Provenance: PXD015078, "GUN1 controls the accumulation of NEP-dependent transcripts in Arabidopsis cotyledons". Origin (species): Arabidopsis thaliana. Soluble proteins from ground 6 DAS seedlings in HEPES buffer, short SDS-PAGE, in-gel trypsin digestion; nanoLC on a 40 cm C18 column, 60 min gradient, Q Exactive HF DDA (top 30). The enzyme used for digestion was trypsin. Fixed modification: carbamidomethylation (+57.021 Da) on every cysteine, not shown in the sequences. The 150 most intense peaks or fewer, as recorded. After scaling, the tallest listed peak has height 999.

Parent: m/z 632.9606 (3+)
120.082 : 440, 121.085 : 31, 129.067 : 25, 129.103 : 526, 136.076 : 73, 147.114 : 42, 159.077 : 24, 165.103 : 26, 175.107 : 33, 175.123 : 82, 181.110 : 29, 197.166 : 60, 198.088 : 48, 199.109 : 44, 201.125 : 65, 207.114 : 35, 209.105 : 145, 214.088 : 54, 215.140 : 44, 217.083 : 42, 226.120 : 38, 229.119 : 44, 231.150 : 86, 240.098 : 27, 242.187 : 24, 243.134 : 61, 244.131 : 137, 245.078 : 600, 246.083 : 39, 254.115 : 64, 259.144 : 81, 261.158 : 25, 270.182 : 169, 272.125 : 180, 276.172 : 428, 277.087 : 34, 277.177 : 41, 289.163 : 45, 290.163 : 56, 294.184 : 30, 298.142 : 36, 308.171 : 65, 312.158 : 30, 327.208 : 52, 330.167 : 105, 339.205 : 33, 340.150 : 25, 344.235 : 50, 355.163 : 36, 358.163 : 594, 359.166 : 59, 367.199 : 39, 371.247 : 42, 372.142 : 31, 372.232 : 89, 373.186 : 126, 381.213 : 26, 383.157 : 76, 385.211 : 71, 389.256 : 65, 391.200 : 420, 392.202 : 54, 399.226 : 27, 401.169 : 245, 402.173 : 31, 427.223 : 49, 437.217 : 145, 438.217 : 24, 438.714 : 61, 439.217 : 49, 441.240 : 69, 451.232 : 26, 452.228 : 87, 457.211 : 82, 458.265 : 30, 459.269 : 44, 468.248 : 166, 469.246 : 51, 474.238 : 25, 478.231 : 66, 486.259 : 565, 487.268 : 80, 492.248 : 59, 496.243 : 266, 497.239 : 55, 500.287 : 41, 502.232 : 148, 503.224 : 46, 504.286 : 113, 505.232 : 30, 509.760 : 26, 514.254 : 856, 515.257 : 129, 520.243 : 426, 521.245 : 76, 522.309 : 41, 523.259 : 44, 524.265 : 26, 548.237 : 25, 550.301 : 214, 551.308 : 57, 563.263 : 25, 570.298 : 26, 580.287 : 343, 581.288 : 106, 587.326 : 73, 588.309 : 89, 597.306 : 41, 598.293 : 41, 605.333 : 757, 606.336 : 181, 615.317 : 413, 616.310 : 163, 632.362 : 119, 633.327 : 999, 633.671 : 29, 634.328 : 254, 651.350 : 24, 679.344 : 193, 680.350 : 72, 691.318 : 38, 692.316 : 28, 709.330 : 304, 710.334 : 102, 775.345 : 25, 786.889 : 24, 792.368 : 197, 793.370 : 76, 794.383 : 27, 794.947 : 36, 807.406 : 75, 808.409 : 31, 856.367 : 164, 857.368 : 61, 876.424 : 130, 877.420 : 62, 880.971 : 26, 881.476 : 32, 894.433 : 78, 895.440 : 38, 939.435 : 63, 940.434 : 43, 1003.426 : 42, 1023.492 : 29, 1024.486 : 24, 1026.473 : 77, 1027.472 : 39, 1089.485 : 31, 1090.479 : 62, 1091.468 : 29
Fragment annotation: 120.082 F immonium, 121.085 F immonium M+1, 136.076 Y immonium, 175.123 y1, 181.110 a2, 209.105 b2, 289.163 y2, 290.163 b3-H2O, 308.171 b3, 355.163 y6 2+, 437.217 b4, 438.217 b4 M+1, 438.714 b8-H2O 2+, 439.217 b8-H2O 2+ M+1, 452.228 y3, 522.309 a5, 523.259 y4, 524.265 y4 M+1, 550.301 b5, 551.308 b5 M+1, 563.263 y5-NH3, 580.287 y5, 581.288 y5 M+1, 651.350 a6, 679.344 b6, 680.350 b6 M+1, 691.318 y6-H2O, 692.316 y6-H2O M+1, 709.330 y6, 710.334 y6 M+1, 792.368 y7-CH4SO, 793.370 y7-CH4SO M+1, 807.406 b7, 808.409 b7 M+1, 856.367 y7, 857.368 y7 M+1, 876.424 b8-H2O, 877.420 b8-H2O M+1, 894.433 b8, 895.440 b8 M+1, 939.435 y8-CH4SO, 940.434 y8-CH4SO M+1, 1003.426 y8, 1023.492 b9-H2O, 1026.473 y9-CH4SO, 1027.472 y9-CH4SO M+1, 1090.479 y9
Putative peptide: HAVELEQSFM[+15.9949]EGAYNR 99%
PTMs: oxidation on M10
Elemental formula: C81H121N23O28S
Theoretical neutral mass: 1895.8472 Da
Matched intensity: 25%
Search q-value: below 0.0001
Precursor neutral mass: 1895.860 Da
Stretches of unproven order: H1-A2